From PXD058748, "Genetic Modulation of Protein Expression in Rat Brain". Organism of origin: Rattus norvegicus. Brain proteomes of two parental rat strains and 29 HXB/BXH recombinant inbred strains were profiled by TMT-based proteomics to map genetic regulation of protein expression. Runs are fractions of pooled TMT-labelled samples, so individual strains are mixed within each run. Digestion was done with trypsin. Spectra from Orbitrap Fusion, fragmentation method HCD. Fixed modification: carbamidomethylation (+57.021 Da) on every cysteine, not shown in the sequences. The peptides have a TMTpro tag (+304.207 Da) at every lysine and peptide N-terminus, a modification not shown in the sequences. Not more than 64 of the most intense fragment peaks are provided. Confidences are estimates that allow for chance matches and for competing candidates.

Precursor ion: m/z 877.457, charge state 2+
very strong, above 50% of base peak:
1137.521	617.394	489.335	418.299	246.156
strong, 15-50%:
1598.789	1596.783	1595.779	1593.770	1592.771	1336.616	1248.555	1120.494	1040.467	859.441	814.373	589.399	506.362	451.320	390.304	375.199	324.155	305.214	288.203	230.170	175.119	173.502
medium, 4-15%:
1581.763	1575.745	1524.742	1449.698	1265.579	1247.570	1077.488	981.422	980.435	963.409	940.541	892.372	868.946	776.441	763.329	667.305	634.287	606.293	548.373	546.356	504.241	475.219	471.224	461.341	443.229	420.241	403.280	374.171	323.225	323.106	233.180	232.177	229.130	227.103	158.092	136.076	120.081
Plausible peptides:
1) LAQPPEFYEEAR	99%
Intensity explained: 65%
Explained peaks:
Imm-F: 120.081
Imm-Y: 136.076
y1-NH3: 158.092
y1: 175.119
internal-PE: 227.103
y2-NH3: 229.130
y2: 246.156
whole tag: 305.214
internal-PPE: 324.155
internal-PEF: 374.171
y3: 375.199
a1: 390.304
b1: 418.299
a2: 461.341
internal-PPEF: 471.224
b2: 489.335
y4: 504.241
a3: 589.399
b3: 617.394
internal-PPEFY: 634.287
y5: 667.305
internal-PPEFYE: 763.329
y6: 814.373
parent-NH3++: 868.946
b6: 940.541
y8: 1040.467
y9-NH3: 1120.494
y9: 1137.521
y10-H2O: 1247.570
y10-NH3: 1248.555
y10: 1265.579
y11: 1336.616